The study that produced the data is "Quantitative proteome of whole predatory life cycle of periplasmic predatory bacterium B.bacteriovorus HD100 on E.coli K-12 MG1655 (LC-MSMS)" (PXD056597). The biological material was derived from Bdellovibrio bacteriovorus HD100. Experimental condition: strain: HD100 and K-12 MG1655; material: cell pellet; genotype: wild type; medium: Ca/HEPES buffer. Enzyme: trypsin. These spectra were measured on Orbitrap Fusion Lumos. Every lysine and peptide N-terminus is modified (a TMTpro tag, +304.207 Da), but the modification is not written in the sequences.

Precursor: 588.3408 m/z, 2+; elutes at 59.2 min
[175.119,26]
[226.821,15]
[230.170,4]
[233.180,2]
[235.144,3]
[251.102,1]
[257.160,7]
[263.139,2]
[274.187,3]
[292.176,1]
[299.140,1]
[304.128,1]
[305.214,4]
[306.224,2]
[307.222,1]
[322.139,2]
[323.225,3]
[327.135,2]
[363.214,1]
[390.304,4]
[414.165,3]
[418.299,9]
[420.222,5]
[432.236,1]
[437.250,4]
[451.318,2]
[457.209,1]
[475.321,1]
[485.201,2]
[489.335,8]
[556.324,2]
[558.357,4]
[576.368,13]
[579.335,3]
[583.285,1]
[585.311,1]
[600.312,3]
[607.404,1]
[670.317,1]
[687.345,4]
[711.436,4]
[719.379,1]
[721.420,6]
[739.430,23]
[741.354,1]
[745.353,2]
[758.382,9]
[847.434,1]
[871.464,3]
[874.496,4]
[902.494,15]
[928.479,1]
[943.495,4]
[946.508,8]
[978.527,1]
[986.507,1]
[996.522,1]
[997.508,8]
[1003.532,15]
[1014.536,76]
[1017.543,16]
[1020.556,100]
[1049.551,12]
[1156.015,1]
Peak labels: y1 175.119, y2 274.187, y3 437.250, y4 600.312, y5 687.345, y6 758.382, b1 418.299, b2 489.335, b3 576.368, b4 739.430, b5 902.494, y2-17 257.160, y3-17 420.222, y4-17 583.285, y5-17 670.317, y6-17 741.354, b3-18 558.357, b4-18 721.420, a1 390.304, a4 711.436, a5 874.496, precursor-18^2 579.335, int(ASY-18) 304.128, int(ASY) 322.139, int(SYY) 414.165, int(ASYY) 485.201, cleaved tag 305.214
Assignment: LASYYVR
Conf.: almost certain
Elemental formula: C49[13C]7H87N11[15N]2O14
Calculated mass: 1174.6671 Da
Bond coverage: 6 of 6
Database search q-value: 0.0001
Protein match: Putative disulphide-isomerase (Bd1341, Q6MNB8)
Species: Bdellovibrio bacteriovorus
Order not fixed by the main ion series: none